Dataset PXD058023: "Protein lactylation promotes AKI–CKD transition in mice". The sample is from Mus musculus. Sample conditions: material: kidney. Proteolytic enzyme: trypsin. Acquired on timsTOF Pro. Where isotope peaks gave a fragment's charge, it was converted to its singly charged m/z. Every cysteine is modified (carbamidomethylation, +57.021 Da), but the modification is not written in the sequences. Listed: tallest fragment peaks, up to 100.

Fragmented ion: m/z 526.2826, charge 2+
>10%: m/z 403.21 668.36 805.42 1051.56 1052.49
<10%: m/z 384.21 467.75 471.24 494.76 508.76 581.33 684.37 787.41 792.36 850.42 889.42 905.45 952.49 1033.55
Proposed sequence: VFHSGK(hib)YK
Confidence in the match: 0.85
Other possibilities: none in contention
Modified residues: hydroxyisobutyrylation on K6
Formula: C50H74N12O13
Matched intensity: 74%
Taxon: Mus musculus
Neutral mass: 1050.551 Da
Fragment annotation:
mz,ion
403.21,y6(2+)
471.24,b4
581.33,y4
668.36,y5
787.41,y6-H2O
805.42,y6
905.45,b7
952.49,y7
1051.56,prec